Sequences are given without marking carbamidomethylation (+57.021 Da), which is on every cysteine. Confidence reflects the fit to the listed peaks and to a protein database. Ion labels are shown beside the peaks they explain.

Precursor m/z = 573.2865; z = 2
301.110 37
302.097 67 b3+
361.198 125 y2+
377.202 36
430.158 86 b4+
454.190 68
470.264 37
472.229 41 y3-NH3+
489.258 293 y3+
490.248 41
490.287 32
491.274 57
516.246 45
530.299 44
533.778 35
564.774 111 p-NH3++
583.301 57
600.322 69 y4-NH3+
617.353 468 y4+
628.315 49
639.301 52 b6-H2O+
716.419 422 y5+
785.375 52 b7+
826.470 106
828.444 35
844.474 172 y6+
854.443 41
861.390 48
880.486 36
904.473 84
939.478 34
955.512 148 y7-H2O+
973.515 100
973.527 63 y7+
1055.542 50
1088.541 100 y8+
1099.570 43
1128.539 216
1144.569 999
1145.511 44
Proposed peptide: GDEQVKQWR (firm, 99%)
Formula: C49H76N16O16
Monoisotopic mass: 1144.5625 Da
Matched intensity: 49%
Bond coverage: 7 of 8
Protein match: 2,3-bisphosphoglycerate-dependent phosphoglycerate mutase (gpmA, P62709)
Position in protein: 108-116
Species: Escherichia coli

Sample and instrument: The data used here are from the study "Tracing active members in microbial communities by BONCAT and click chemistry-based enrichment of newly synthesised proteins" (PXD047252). The study's record names Saccharomyces cerevisiae and Escherichia coli str. K-12 substr. W3110. The sample: extract: newly synthesised protein eluate (amino acid-blocked streptavidin beads). Protease for the digest: trypsin. Instrument = Bruker Daltonics timsTOF series.